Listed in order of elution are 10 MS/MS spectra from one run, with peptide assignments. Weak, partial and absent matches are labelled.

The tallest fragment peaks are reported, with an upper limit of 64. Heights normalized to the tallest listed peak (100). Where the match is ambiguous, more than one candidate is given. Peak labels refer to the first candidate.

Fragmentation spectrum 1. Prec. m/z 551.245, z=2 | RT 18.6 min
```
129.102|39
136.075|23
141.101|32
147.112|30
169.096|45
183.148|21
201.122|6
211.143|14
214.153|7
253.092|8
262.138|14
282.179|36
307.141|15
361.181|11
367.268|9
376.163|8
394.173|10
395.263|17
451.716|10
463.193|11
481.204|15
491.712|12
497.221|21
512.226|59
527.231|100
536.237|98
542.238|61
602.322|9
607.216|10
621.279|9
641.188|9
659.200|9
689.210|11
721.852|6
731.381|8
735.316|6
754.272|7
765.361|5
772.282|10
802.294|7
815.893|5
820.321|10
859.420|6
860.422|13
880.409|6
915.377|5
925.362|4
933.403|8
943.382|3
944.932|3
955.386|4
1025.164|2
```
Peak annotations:
- 147.112: y1
- 307.141: y2
- 394.173: y3
- 481.204: y4
- 169.096: b2
- 282.179: b3
- 395.263: b4
- 621.279: b6
- 129.102: y1-H2O
- 376.163: y3-H2O
- 463.193: y4-H2O
- 689.210: y6-H2O
- 802.294: y7-H2O
- 915.377: y8-H2O
- 141.101: a2
- 367.268: a4
- 542.238: precursor-H2O++
Best hit: APILSDSSC[Carbamidomethyl]K plus an aluminium ion in place of three protons (+23.958 Da), site not determined (very likely)

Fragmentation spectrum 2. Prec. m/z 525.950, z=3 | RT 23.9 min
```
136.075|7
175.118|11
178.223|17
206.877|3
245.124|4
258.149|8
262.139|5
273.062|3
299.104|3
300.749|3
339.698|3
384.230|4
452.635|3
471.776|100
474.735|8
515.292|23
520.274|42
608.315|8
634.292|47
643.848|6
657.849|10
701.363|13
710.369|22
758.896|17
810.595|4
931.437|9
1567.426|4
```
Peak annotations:
- 175.118: y1
- 515.292: y5
- 258.149: y5++
- 471.776: y9++
- 710.369: y14++
- 634.292: b6
- 474.735: b9++
- 608.315: b12++
- 657.849: b13++
- 701.363: b14++
- 245.124: y2-NH3
- 384.230: y7-NH3++
- 931.437: b9-NH3
- 520.274: precursor-NH3+++
Best hit: RGFSAN[Deamidated]SARLPGVSR (near certain)

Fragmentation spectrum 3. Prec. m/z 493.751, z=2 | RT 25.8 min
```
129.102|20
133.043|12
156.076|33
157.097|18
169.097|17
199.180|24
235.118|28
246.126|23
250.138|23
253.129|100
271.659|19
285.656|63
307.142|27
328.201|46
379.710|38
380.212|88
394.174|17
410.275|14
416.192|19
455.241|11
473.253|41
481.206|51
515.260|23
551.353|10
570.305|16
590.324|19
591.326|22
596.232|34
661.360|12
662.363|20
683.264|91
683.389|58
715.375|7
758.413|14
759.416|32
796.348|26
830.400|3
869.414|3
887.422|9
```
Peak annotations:
- 156.076: y1
- 253.129: y2
- 416.192: y3
- 515.260: y4
- 715.375: y6
- 830.400: y7
- 887.422: y8
- 157.097: b2
- 235.118: y2-H2O
- 869.414: y8-H2O
- 129.102: a2
Best hit: VGDTVVYPH (near certain)

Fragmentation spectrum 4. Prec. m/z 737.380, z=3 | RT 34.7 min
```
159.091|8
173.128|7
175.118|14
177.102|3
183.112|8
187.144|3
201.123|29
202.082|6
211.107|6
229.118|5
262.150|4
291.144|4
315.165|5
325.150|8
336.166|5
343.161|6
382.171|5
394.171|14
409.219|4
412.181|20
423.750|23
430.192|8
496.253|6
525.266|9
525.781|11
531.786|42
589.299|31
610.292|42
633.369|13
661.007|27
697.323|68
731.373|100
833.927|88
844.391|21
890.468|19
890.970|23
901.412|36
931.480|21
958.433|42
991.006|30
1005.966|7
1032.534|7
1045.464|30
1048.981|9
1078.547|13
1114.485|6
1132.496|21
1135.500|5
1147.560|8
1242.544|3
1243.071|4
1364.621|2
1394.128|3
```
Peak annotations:
- 175.118: y1
- 633.369: y5
- 423.750: y7++
- 531.786: y9++
- 589.299: y10++
- 833.927: y14++
- 890.468: y15++
- 991.006: y17++
- 661.007: y17+++
- 229.118: b2
- 343.161: b3
- 430.192: b4
- 1032.534: b9
- 1147.560: b10
- 211.107: b2-H2O
- 325.150: b3-H2O
- 412.181: b4-H2O
- 525.266: b5-H2O
- 201.123: a2
- 315.165: a3
- 731.373: precursor-NH3+++
- 202.082: int NS
- 890.970: y15++ isotope
Best hit: EVNSIKVFDDSEGRPVYVR picked at isotope +1 (near certain)

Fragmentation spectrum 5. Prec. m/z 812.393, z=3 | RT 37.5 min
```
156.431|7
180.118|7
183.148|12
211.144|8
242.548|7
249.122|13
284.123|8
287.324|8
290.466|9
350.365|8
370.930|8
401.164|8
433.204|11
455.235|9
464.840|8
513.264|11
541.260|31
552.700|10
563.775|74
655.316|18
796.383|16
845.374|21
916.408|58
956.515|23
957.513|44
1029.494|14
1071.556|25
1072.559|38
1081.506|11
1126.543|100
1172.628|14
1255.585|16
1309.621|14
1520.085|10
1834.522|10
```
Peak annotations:
- 845.374: y8
- 916.408: y9
- 1029.494: y10
- 1126.543: y11
- 563.775: y11++
- 1255.585: y12
- 513.264: b5
- 796.383: b8
- 455.235: b9++
- 1081.506: b11
- 541.260: b11++
- 1309.621: b13
- 655.316: b13++
- 183.148: int PL-CO
- 211.144: int PL
- 284.123: int DPA
- 401.164: int DLGD
Best hit: PAKTDPADLGDVEPLADDTAS[Dehydrated]QAR (long shot); else PAKTDPADLGDVEPLAD[Dehydrated]DTASQAR (long shot); else PAKTDPADLGDVEPLADD[Dehydrated]TASQAR (long shot); else PAKTDPADLGDVEPLADDT[Dehydrated]ASQAR (long shot)

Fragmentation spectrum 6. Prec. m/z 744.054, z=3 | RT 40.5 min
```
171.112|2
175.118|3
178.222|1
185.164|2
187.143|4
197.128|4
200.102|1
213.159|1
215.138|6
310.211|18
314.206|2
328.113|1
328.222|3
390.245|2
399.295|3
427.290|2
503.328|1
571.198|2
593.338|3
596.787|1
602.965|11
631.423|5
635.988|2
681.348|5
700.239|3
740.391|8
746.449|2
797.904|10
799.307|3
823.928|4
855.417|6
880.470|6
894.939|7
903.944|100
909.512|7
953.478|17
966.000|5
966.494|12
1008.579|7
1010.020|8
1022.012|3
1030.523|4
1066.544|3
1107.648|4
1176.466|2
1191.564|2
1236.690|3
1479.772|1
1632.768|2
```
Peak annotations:
- 175.118: y1
- 593.338: y5
- 1191.564: y11
- 823.928: y15++
- 880.470: y16++
- 966.494: y18++
- 1030.523: y19++
- 171.112: b2
- 1022.012: y19-NH3++
Best hit: VAQGDLTVRVPADN[Deamidated]AEYVGVR (likely)

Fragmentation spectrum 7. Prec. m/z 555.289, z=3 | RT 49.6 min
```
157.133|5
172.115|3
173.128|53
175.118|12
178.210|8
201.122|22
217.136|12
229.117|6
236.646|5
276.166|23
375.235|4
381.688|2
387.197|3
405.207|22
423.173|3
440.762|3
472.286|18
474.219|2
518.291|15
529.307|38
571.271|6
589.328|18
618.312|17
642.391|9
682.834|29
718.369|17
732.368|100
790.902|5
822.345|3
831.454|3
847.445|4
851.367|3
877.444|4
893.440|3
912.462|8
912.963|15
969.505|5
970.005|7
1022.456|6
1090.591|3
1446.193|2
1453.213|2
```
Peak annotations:
- 175.118: y1
- 375.235: y3
- 472.286: y4
- 236.646: y4++
- 529.307: y5
- 642.391: y6
- 618.312: y11++
- 682.834: y12++
- 732.368: y13++
- 201.122: b2
- 1022.456: b9
- 173.128: a2
- 229.117: int VE
Best hit: TVVEVEVDEIGPSLR plus a sodium ion in place of a proton (+21.982 Da), site not determined (very likely)

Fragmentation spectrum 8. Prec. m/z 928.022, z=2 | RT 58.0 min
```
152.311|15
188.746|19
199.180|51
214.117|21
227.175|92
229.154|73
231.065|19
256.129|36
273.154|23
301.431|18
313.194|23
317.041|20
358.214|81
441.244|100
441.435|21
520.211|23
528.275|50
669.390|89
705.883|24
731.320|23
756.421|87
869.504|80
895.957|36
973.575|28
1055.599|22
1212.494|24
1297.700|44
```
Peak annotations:
- 229.154: y2
- 669.390: y7
- 756.421: y8
- 869.504: y9
- 1297.700: y13
- 227.175: b2
- 358.214: b3
- 199.180: a2
- 256.129: int SPA
- 273.154: int SGK
- 441.244: int PASGK
Best hit: ILMLSSNNILSPASGKPL (very likely)

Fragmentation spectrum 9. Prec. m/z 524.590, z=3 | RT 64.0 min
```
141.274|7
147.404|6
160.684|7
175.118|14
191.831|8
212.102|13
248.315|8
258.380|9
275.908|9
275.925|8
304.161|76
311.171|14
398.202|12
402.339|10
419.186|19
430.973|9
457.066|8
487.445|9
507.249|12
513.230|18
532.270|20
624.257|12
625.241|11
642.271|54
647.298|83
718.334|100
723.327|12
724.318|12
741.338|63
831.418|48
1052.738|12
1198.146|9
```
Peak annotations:
- 175.118: y1
- 304.161: y2
- 419.186: y3
- 532.270: y4
- 647.298: y5
- 718.334: y6
- 831.418: y7
- 212.102: b2
- 311.171: b3
- 398.202: b4
- 513.230: b5
- 642.271: b6
- 741.338: b7
- 624.257: b6-H2O
- 625.241: b6-NH3
- 723.327: b7-H2O
- 724.318: b7-NH3
Best hit: PNVSDEVLADLDER (near certain)

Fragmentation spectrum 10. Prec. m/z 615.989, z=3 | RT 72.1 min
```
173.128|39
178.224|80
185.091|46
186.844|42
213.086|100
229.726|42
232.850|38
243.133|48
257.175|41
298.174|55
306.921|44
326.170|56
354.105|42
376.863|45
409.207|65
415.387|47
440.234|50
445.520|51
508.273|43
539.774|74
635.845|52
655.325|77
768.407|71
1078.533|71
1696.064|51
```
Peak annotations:
- 440.234: y4
- 655.325: y6
- 539.774: y9++
- 213.086: b2
- 326.170: b3
- 768.407: b7
- 1078.533: b9
- 409.207: b4-H2O
- 508.273: b5-H2O
- 185.091: a2
- 298.174: a3
- 243.133: int LE
Best hit: [Delta:H(2)C(2)]-EGLTVLEYFINTHGAR (toss-up)

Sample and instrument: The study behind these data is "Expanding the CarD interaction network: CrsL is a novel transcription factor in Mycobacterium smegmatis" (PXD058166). The sample comes from Mycolicibacterium smegmatis. Anti-FLAG M2 resin immunoprecipitation from lysates, elution with 3x FLAG peptide, tryptic digestion; nanoLC on Acclaim PepMap100 50 cm column coupled to Orbitrap Fusion Lumos, label-free. Protein cleavage by trypsin. How were the spectra acquired? On Orbitrap Fusion Lumos, using HCD.